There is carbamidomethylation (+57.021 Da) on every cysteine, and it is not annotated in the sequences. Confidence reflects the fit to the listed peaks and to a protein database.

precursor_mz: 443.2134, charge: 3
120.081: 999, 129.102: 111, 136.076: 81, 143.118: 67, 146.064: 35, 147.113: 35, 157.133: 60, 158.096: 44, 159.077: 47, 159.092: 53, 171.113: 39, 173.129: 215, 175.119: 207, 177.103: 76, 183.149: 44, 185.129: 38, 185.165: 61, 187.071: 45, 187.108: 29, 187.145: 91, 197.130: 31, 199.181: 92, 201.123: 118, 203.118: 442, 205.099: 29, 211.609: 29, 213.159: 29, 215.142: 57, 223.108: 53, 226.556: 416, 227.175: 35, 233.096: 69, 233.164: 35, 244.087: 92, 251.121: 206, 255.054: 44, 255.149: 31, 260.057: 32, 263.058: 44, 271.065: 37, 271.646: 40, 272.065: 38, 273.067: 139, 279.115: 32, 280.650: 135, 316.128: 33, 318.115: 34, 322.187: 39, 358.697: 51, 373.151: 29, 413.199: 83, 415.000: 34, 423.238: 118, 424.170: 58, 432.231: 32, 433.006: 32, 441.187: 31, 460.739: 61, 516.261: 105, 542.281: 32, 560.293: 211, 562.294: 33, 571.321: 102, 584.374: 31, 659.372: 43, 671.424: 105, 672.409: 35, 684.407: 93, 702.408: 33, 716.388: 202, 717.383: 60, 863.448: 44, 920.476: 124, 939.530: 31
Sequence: FMEGFGVHTFR
How sure: 0.99
Theoretical neutral mass: 1326.6179 Da
Error: +0.3 ppm
Matched intensity: 50%
Cleavages seen: 9 of 10
Ions assigned:
imm F: 120.08
EG-CO internal: 159.08
y1: 175.12
GF-CO internal: 177.10
EG internal: 187.07
y3-H2O 2+: 203.12
GF internal: 205.10
a2: 251.12
y4-H2O 2+: 271.65
b2: 279.12
y4 2+: 280.65
y2: 322.19
y6 2+: 358.70
y3: 423.24
y7 2+: 432.23
y8 2+: 460.74
y9-H2O 2+: 516.26
y4-H2O: 542.28
y4: 560.29
y5: 659.37
y6: 716.39
y7: 863.45
y8: 920.48

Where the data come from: The sample: material: tomb wall material. Enzymatic digestion was performed using trypsin. Instrument: Orbitrap Exploris 480.